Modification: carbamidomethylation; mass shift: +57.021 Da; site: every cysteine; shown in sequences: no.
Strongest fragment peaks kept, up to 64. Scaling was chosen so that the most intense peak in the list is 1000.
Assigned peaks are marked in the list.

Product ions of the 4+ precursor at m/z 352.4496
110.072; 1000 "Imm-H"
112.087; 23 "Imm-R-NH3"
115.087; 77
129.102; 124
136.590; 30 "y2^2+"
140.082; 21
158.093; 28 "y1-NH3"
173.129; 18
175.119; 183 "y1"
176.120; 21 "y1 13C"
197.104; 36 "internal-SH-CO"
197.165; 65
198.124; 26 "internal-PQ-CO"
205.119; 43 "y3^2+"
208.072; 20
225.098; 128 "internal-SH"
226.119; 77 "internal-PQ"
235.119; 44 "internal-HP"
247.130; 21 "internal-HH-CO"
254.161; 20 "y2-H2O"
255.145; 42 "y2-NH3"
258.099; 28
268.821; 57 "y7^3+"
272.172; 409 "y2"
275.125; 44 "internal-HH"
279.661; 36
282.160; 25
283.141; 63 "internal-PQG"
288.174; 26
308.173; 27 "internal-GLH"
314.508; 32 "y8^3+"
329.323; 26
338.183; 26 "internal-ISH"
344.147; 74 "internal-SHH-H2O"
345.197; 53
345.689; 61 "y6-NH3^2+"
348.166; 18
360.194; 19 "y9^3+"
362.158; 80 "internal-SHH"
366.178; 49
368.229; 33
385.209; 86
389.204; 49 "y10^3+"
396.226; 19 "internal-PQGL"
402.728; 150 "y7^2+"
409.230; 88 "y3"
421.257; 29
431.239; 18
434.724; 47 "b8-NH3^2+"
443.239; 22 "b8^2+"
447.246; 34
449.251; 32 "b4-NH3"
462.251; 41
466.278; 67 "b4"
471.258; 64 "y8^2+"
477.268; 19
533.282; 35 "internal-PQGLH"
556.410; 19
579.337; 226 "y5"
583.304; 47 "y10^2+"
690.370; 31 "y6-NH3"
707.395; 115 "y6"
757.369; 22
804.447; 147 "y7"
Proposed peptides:
#1 KISHHPQGLHPR (99%)
Mods: none; Elemental formula: C62H99N23O15; Calculated monoisotopic mass: 1405.7691 Da; From protein: Spermatogenesis-associated protein 31E1 (SPATA31E1, Q6ZUB1); Organism: Homo sapiens; Measured neutral mass: 1405.769 Da

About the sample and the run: The material is from Homo sapiens. The sample: material: ejaculated spermatozoa. The protease used was trypsin. Ion dissociation was performed by HCD.